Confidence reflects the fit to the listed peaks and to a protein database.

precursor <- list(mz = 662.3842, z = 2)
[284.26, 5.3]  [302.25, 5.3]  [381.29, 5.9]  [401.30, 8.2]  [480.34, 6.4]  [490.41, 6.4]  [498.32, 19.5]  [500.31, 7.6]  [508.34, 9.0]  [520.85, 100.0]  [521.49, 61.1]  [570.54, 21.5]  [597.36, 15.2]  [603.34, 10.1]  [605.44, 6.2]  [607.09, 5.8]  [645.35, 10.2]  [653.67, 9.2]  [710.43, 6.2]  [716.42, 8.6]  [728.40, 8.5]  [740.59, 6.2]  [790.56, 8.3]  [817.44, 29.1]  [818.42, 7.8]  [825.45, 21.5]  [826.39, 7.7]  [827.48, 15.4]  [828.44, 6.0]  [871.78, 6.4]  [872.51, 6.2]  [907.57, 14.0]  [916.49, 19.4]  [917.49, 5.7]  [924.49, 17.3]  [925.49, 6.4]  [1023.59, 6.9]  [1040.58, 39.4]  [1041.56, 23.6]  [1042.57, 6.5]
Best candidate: ALVPGADVALIER
P(correct): 90%
Other candidates: none
PTMs: none
Monoisotopic mass: 1322.7558 Da
Error: -1.5 ppm
Backbone bonds with an ion: 4 of 12
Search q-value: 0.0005
Taxon: Chlamydomonas reinhardtii
Precursor neutral mass: 1322.754 Da
Stretches of unproven order: A1-L2, G5-L10, I11-R13
Peak labels: 284.26 (b3), 381.29 (b4), 520.85 (y10²⁺), 570.54 (y11²⁺), 653.67 (p-H2O²⁺), 907.57 (b10), 1023.59 (y10-NH3), 1040.58 (y10), 1041.56 (y10 isotope)

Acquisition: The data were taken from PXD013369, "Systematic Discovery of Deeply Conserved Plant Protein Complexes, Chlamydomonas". In terms of species, the sample is from Chlamydomonas reinhardtii. Experimental condition: run type: fraction series; material: whole cells; fraction: 50. Protease: trypsin. The peptide ions were fragmented by CID. Fragments were measured at unit resolution, so match them within 0.5 m/z.